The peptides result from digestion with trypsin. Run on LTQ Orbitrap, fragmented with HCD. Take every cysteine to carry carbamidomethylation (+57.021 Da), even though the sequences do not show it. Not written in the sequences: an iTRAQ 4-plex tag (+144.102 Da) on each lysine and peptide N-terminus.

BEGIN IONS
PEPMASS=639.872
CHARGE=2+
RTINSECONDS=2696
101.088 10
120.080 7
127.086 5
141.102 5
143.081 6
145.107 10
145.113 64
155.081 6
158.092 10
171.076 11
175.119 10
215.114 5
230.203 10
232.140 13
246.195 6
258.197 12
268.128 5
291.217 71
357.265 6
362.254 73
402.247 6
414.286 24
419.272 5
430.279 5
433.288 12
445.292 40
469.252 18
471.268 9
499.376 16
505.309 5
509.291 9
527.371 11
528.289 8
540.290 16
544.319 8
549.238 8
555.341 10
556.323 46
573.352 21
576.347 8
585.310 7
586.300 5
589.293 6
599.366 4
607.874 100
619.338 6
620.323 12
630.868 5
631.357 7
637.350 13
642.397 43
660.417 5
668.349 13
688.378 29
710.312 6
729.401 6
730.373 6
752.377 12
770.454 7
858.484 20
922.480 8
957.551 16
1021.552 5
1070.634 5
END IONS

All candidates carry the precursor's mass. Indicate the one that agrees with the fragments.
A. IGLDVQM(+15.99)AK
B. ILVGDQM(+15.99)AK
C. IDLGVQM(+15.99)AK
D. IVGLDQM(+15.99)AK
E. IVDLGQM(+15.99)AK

D fits best.

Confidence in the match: near certain, 99%
What each peak is:
- precursor-CH4SO++, 607.87
- y2, 362.25
- y1, 291.22
- b5, 642.40
- y3-CH4SO, 445.29
- y5-CH4SO, 688.38
- b3, 414.29
- y4-CH4SO, 573.35
- y7-CH4SO, 858.48
- y8-CH4SO, 957.55
- a4, 499.38
- y4, 637.35
- b1, 258.20
- y5, 752.38
- y4-NH3, 620.32
- b4, 527.37
- a1, 230.20
- y3, 509.29
- y7, 922.48
- precursor-NH3++, 631.36
- b6, 770.45
- y4-H2O, 619.34
- b2, 357.27
- y8, 1021.55
- precursor-H2O++, 630.87